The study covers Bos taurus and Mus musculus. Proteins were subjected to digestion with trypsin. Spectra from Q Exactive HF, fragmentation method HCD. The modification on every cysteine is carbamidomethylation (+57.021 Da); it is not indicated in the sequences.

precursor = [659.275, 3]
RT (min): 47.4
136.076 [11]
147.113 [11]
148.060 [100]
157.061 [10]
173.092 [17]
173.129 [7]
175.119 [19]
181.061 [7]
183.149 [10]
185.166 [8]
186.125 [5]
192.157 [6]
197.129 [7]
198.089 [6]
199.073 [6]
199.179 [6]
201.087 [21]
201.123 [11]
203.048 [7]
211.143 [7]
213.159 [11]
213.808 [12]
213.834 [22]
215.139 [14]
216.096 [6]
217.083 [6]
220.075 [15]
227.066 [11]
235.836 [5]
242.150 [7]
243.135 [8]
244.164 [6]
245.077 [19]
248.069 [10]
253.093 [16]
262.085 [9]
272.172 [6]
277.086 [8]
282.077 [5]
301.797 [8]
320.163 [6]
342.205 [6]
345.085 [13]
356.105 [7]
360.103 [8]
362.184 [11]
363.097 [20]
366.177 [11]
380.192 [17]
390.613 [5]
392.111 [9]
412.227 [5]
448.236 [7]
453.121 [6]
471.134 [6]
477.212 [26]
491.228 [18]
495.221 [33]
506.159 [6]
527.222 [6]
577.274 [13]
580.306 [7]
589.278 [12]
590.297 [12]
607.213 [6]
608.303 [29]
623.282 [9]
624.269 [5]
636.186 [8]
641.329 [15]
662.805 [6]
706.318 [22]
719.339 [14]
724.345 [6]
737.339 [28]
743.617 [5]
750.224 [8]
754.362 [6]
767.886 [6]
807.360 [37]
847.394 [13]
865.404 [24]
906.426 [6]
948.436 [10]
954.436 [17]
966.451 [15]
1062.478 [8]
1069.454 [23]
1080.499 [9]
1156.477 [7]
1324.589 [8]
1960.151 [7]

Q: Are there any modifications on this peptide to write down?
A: Yes. Mods: oxidation on M10.

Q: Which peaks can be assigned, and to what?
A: y1 = 148.060 | b2 = 243.135 | b3 = 380.192 | b4 = 495.221 | b5 = 608.303 | b6 = 737.339 | b7 = 865.404 | b8 = 966.451 | b9 = 1080.499 | b3-H2O = 362.184 | b4-H2O = 477.212 | b5-H2O = 590.297 | b6-H2O = 719.339 | b7-H2O = 847.394 | b8-H2O = 948.436 | b9-H2O = 1062.478 | a2 = 215.139 | a5 = 580.306 | internal DED = 360.103 | internal IHD = 366.177 | internal M[Oxidation]ED = 392.111

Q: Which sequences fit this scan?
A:
1) EIHDLEQTNM[Oxidation]EDEDIE, probability 99%

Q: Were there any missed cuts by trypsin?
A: Zero missed sites.

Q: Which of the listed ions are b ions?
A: b2, b3, b4, b5, b6, b7, b8 and b9.

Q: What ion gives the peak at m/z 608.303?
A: It is b5 at m/z 608.303: the first 5 residues (EIHDL), charge 1+.

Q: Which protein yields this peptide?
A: Phosducin (Pdc, Q9QW08, Mus musculus), residues 229 to 244.